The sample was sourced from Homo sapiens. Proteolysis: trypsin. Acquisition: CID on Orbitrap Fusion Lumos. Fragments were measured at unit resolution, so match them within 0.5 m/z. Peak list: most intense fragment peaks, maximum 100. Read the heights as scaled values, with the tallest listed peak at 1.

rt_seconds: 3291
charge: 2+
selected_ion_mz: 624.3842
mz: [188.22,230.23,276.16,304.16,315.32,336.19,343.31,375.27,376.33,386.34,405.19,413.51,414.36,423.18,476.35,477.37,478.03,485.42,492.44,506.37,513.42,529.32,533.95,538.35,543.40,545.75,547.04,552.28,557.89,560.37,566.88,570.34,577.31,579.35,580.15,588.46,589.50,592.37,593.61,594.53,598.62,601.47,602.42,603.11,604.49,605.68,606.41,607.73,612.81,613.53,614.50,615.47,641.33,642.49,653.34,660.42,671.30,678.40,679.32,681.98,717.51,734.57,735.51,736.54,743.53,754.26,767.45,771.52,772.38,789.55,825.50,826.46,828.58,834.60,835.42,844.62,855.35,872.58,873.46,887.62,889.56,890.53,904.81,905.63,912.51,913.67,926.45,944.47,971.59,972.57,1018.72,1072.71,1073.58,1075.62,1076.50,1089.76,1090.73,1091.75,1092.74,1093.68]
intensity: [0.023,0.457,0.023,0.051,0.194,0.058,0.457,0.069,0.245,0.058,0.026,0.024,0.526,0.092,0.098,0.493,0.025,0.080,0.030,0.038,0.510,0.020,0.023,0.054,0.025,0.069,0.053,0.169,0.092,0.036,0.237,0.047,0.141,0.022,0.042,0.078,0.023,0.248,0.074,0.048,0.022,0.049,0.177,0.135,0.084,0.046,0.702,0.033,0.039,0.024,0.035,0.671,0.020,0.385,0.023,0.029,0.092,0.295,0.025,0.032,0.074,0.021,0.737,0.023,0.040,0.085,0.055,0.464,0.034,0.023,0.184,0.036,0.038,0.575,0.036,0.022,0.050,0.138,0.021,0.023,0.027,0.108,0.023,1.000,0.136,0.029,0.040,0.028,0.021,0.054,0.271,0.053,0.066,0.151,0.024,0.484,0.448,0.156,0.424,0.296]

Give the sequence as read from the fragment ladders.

For the precursor at m/z 624.3842 in charge state 2+, the neutral mass is 1246.754 Da.

Take water plus a proton (19.018) as the start and read the y series from the C-terminus:
y1 376.33: +357.31 = K(+229.16)
y2 477.37: +101.04 = T
y3 606.41: +129.04 = E
y4 735.51: +129.10 = E
y5 834.60: +99.09 = V
y6 905.63: +71.03 = A
The gap from the last y ion to the whole peptide (MH+) is 342.13, which corresponds to L/I with the terminal +229.16

b ladder as read from the N-terminus, with a proton (1.007) as the base:
b1 343.31: +342.30 = L/I with the terminal +229.16
b2 414.36: +71.05 = A
b3 513.42: +99.06 = V
b4 642.49: +129.07 = E
b5 771.52: +129.03 = E
b6 872.58: +101.06 = T
Last b ion to whole peptide (MH+, less water): 357.17 = K(+229.16)

Calculated mass 1246.754 Da; matched peptide [TMT6plex]-LAVEETK[TMT6plex]. The steps do not tell L from I, so the letters chosen there are not shown by the ladders.

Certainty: 0.99
Marked peaks: 376.33 is y1 | 477.37 is y2 | 606.41 is y3 | 735.51 is y4 | 834.60 is y5 | 905.63 is y6 | 343.31 is b1 | 414.36 is b2 | 513.42 is b3 | 642.49 is b4 | 771.52 is b5 | 872.58 is b6 | 588.46 is y3-H2O | 717.51 is y4-H2O | 887.62 is y6-H2O | 315.32 is a1 | 386.34 is a2 | 485.42 is a3 | 614.50 is a4 | 743.53 is a5 | 615.47 is prec-H2O^2 | 736.54 is y4 M+1 | 772.38 is b5 M+1 | 835.42 is y5 M+1 | 873.46 is b6 M+1